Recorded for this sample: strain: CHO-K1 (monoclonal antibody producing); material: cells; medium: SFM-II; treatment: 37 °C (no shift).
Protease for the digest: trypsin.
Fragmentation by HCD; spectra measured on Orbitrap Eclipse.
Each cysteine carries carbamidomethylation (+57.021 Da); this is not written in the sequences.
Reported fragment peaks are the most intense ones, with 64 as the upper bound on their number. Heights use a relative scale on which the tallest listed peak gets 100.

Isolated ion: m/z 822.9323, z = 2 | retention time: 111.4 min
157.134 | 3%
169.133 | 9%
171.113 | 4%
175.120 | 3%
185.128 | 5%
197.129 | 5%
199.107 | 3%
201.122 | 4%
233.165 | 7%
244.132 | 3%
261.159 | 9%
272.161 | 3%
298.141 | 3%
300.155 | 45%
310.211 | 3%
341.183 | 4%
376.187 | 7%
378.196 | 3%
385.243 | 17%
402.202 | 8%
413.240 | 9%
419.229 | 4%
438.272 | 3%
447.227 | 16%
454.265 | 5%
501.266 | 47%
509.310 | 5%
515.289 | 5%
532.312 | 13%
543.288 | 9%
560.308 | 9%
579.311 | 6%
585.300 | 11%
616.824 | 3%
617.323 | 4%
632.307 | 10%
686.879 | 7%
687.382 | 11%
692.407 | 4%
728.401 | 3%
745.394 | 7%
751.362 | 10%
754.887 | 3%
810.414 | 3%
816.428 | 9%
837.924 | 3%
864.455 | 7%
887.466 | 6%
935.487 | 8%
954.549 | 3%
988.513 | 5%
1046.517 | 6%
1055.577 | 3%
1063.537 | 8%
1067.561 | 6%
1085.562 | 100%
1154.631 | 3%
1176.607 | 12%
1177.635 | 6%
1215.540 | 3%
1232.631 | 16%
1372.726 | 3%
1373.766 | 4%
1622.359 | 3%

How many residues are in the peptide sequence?
The peptide is 16 residues long.

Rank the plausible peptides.
LADLFPTAALMPGAEK [very high]

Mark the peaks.
1085.562	y11+
501.266	y5+
300.155	b3+
385.243	a4+
447.227	internal-ADLF
1232.631	y12+
532.312	a5+
632.307	y6+
261.159	internal-LF
543.288	y11++
560.308	b5+
413.240	b4+
816.428	y8+
745.394	y7+
233.165	internal-LF-CO
376.187	internal-DLF
887.466	y9+
1067.561	y11-H2O+
454.265	internal-PTAAL
988.513	y10+
185.128	b2+
341.183	internal-PTAA
617.323	y12++ isotope
272.161	a3+
616.824	y12++
199.107	internal-PT
157.134	a2+
Likely co-fragmented peptide: LGTPVLQALGDGDFIK, 2+, precursor 822.45. Ions: b2+ 171.113, y5+ 579.311, y7+ 751.362, y9+ 935.487, y10+ 1063.537